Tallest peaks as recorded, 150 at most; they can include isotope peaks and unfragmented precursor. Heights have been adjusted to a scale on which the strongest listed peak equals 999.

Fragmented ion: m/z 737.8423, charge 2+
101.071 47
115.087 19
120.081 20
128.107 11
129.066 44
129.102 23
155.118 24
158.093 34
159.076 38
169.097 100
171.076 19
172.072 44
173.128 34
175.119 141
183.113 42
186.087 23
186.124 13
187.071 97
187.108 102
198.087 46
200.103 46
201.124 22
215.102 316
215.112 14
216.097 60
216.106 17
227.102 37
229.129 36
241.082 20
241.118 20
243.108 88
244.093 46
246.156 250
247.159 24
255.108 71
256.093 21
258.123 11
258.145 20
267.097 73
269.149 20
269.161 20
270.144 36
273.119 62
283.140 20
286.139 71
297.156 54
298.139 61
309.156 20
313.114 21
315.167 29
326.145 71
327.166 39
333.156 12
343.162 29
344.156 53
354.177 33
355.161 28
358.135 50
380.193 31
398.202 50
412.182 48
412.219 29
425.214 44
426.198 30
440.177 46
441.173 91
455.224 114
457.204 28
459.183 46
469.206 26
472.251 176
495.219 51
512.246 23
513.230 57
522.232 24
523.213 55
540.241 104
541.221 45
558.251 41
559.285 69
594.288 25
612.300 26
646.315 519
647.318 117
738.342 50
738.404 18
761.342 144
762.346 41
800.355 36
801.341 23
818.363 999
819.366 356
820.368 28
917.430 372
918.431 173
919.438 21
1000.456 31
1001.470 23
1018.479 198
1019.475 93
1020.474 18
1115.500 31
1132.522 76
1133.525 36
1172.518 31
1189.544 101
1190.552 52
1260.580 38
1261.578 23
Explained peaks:
int(AG-CO): 101.071
int(AG): 129.066
y1-NH3: 158.093
int(DA-CO): 159.076
int(GN): 172.072
int(TV-CO): 173.128
y1: 175.119
int(TV-H2O): 183.113
int(DA): 187.071
a2: 187.108
int(NT-H2O): 198.087
int(TV): 201.124
b2: 215.102
int(NT): 216.097
b2 M+1: 216.106
int(PE): 227.102
y2-NH3: 229.129
int(AGN): 243.108
int(DAG): 244.093
y2: 246.156
y2 M+1: 247.159
int(GNT-H2O): 255.108
a3: 258.145
int(GNT): 273.119
b3: 286.139
int(PEA): 298.139
a4: 315.167
b4: 343.162
int(AGNT): 344.156
int(DAGN): 358.135
b5-NH3: 440.177
y4-NH3: 455.224
b5: 457.204
y4: 472.251
b6-H2O: 540.241
b6-NH3: 541.221
b6: 558.251
y5: 559.285
y6: 646.315
y6 M+1: 647.318
y7: 761.342
y7 M+1: 762.346
y8-H2O: 800.355
y8-NH3: 801.341
y8: 818.363
y8 M+1: 819.366
y8 M+2: 820.368
y9: 917.430
y9 M+1: 918.431
y9 M+2: 919.438
y10: 1018.479
y10 M+1: 1019.475
y10 M+2: 1020.474
y11-NH3: 1115.500
y11: 1132.522
y11 M+1: 1133.525
y12-NH3: 1172.518
y12: 1189.544
y12 M+1: 1190.552
y13: 1260.580
y13 M+1: 1261.578
Peptide call: VDAGNTVGDSSPEAR (confidence 0.99)
PTMs: none; Formula: C58H95N19O26; Error: +0.3 ppm; Bond coverage: 12 of 14; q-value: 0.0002; Protein match: Elongation factor EF-G (Synpcc7942_2082, Q31LF7); Protein positions: 41-55; Species: Synechococcus elongatus; Observed mass: 1473.670 Da; Residues whose order the peaks leave open: V1-D2, P12-E13

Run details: Origin (species): Synechococcus elongatus PCC 7942 = FACHB-805. Conditions of this sample: strain: PCC 7942; material: isolated thylakoid membranes; genotype: wild type; medium: BG11; treatment: growth light (40 µmol photons m-2 s-1); time: 14 days. Peptides were generated by digestion with trypsin. The mass spectrometer used for acquisition was Q Exactive.